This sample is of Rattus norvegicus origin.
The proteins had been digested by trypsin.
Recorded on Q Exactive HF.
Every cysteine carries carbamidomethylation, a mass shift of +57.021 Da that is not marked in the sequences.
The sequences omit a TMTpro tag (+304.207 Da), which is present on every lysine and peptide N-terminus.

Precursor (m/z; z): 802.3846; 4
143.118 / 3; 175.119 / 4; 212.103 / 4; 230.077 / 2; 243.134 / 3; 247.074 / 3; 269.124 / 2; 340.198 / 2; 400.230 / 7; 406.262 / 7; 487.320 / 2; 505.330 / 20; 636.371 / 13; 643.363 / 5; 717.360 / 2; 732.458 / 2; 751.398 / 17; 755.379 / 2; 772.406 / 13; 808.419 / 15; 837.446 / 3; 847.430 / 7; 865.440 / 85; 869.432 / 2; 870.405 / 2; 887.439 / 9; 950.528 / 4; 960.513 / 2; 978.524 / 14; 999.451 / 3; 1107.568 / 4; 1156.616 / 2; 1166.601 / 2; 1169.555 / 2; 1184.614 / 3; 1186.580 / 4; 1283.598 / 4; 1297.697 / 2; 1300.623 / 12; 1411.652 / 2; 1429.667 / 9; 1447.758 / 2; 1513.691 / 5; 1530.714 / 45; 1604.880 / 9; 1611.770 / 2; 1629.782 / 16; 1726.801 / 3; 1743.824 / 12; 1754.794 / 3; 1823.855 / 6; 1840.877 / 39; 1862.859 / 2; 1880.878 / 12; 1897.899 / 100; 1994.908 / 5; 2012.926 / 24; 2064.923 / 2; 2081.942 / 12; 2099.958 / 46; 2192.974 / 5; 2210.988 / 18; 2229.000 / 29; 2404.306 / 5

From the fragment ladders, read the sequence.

Precursor: m/z 802.3846; charge: 4+; neutral mass: 3205.509 Da.

From the C-terminus, the y series, with water plus one proton (19.018) as its origin:
y1 175.119: +156.101 = R
y3 400.230: +225.111 = tentatively P + Q, order unknown
y5 643.363: +243.133 = tentatively R + S, order unknown
y6 772.406: +129.043 = E
y7 887.439: +115.033 = D
y? 1186.580: +299.141 = a gap, left open
y? 1300.623: +114.043 = N
y? 1429.667: +129.044 = E
y? 1530.714: +101.047 = T
y? 1629.782: +99.068 = V
y? 1743.824: +114.042 = N
y? 1840.877: +97.053 = P
y? 1897.899: +57.022 = G
y? 2012.926: +115.027 = D
y? 2099.958: +87.032 = S
y? 2229.000: +129.042 = E
The gap from the last y ion to the whole peptide (MH+) is 977.52, which corresponds to a gap, left open

b series, N-terminal end first, starting from the mass of a proton (1.007):
b1 406.262: +405.255 = T with the terminal +304.21
b2 505.330: +99.068 = V
b3 636.371: +131.041 = M
b4 751.398: +115.027 = D
b5 808.419: +57.021 = G
b6 865.440: +57.021 = G
b7 978.524: +113.084 = L/I
b8 1107.568: +129.044 = E

These singly charged ions give only part of the sequence: TVMDGGLESDGPNVTEN<299.141>DE<243.133><225.111>R. Any L could be I.

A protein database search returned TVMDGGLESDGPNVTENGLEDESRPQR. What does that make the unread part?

The gap of 299.141 is GLE, calculated 299.148.
The gap of 243.133 is SR, calculated 243.133.
The gap of 225.111 is PQ, calculated 225.111.
Its calculated mass is 3205.512 Da, and the precursor gives 3205.509.

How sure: 0.99
Annotation: 175.119: y1+, 400.230: y3+, 643.363: y5+, 772.406: y6+, 887.439: y7+, 1186.580: y10+, 1300.623: y11+, 1429.667: y12+, 1530.714: y13+, 1629.782: y14+, 1743.824: y15+, 1840.877: y16+, 1897.899: y17+, 2012.926: y18+, 2099.958: y19+, 2229.000: y20+, 406.262: b1+, 505.330: b2+, 636.371: b3+, 751.398: b4+, 808.419: b5+, 865.440: b6+, 978.524: b7+, 1107.568: b8+, 755.379: y6-NH3+, 870.405: y7-NH3+, 999.451: y8-NH3+, 1169.555: y10-NH3+, 1283.598: y11-NH3+, 1411.652: y12-H2O+, 1513.691: y13-NH3+, 1611.770: y14-H2O+, 1726.801: y15-NH3+, 1823.855: y16-NH3+, 1880.878: y17-NH3+, 1994.908: y18-H2O+, 2081.942: y19-H2O+, 2210.988: y20-H2O+, 487.320: b2-H2O+, 847.430: b6-H2O+, 960.513: b7-H2O+, 837.446: a6+, 950.528: a7+, 212.103: int PN, 230.077: int DGG, 243.134: int LE, 247.074: int MD, 269.124: int GPN